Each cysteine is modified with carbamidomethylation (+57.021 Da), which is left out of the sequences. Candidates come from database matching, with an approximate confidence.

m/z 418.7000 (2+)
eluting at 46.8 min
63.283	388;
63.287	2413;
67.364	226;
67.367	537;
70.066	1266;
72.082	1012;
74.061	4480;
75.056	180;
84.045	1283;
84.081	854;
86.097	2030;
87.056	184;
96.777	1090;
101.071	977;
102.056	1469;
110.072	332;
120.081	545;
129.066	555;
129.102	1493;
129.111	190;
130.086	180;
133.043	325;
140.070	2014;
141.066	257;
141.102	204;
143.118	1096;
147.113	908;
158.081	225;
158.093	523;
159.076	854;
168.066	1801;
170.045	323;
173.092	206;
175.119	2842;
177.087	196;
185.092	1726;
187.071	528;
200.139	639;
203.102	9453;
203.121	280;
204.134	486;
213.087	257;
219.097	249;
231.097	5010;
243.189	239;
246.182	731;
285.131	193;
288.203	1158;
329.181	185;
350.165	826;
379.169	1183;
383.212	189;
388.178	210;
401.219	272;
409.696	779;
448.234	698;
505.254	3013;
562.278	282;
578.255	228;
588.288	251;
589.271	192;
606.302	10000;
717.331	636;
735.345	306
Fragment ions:
- 175.119: y1+ +R
- 288.203: y2+ +L
- 448.234: y3+ +C
- 505.254: y4+ +G
- 606.302: y5+ +T
- 735.345: y6+ +E
- 231.097: b2+ +TE
- 158.093: y1-NH3+
- 588.288: y5-H2O+
- 589.271: y5-NH3+
- 717.331: y6-H2O+
- 213.087: b2-H2O+
- 74.061: a1+
- 203.102: a2+
- 409.696: prec-H2O++
- 141.066: TG-H2O internal
- 159.076: TG internal
- 84.045: E-H2O immonium
- 86.097: L/I immonium
- 102.056: E immonium
- 133.043: C(cam) immonium
Proposed peptides: {"TETGCLR": "99%"}
Elemental formula: C32H57N11O13S | Matched intensity: 62% | Bonds covered: 6 of 6 | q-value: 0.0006 | Precursor neutral mass: 835.385 Da | Residues whose order the peaks leave open: none

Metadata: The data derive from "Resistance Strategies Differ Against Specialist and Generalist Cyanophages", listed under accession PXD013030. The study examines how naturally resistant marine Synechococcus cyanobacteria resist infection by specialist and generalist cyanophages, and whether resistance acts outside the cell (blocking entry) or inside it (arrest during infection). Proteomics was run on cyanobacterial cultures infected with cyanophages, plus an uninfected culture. Recorded for this sample: organism: Synechococcus; treatment: cyanophage infection. Digestion enzyme: trypsin. For these measurements the instrument was Q Exactive and fragmentation was done by HCD.